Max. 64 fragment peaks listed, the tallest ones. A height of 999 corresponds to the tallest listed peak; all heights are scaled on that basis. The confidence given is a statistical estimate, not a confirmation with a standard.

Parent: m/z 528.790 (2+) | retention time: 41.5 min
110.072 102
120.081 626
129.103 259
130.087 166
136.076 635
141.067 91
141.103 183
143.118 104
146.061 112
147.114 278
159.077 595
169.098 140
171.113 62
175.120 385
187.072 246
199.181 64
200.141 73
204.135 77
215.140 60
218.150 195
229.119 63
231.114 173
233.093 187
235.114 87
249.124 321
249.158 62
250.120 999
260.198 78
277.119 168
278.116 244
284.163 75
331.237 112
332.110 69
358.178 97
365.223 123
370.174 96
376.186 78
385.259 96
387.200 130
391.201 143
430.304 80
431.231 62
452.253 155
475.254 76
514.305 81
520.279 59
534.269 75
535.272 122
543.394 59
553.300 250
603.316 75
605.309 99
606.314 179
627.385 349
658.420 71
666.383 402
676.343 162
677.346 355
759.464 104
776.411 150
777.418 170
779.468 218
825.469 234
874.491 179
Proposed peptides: {"NYILTSFAK": "near certain, 99%"}
Molecular formula: C50H77N11O14 | Monoisotopic mass: 1055.5651 Da | Share of listed intensity explained: 42% | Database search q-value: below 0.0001
Labelled peaks:
120.08 → imm(F)
129.10 → y(1)-H2O+
130.09 → y(1)-NH3+
136.08 → imm(Y)
147.11 → y(1)+
200.14 → y(2)-H2O+
218.15 → y(2)+
250.12 → a(2)+
278.12 → b(2)+
365.22 → y(3)+
391.20 → b(3)+
452.25 → y(4)+
520.28 → precursor-NH3++
553.30 → y(5)+
666.38 → y(6)+
779.47 → y(7)+

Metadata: The peptides come from proteins digested with trypsin. The peptide ions were fragmented by HCD.